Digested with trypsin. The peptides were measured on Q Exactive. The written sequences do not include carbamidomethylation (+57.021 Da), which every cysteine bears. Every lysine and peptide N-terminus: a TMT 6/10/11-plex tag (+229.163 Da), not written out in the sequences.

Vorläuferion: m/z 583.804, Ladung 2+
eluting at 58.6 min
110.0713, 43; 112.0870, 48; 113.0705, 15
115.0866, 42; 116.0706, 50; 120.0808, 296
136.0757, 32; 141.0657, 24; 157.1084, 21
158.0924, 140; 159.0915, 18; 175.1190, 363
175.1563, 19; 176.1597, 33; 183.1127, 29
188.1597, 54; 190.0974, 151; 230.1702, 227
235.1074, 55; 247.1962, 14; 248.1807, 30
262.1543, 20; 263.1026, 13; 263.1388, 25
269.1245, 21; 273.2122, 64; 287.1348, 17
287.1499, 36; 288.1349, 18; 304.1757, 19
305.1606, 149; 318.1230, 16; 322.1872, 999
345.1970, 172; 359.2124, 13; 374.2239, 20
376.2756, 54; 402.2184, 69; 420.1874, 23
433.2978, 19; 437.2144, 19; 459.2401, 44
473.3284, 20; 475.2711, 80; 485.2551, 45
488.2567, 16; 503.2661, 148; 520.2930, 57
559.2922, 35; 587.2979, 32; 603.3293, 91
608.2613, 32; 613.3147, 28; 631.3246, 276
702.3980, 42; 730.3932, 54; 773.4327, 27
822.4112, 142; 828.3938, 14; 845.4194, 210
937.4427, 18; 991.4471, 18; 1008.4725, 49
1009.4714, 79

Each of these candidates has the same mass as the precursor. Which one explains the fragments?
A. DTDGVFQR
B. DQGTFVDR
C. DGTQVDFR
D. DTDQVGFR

Final answer: C, DGTQVDFR. Matched b and y ions stand at 3 for A, 4 for B, 10 for C and 5 for D.

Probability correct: 0.99
Labelled peaks: 112.0870 Imm-R-NH3; 120.0808 Imm-F; 157.1084 y1-H2O; 158.0924 y1-NH3; 175.1190 y1; 230.1702 intact tag; 235.1074 internal-DF-CO; 263.1026 internal-DF; 269.1245 internal-GTQ-H2O; 287.1348 internal-GTQ; 304.1757 y2-H2O; 305.1606 y2-NH3; 322.1872 y2; 345.1970 b1; 374.2239 a2; 402.2184 b2; 420.1874 y3-NH3; 437.2144 y3; 475.2711 a3; 485.2551 b3-H2O; 503.2661 b3; 603.3293 a4; 613.3147 b4-H2O; 631.3246 b4; 702.3980 a5; 730.3932 b5; 822.4112 y7; 828.3938 b6-NH3; 845.4194 b6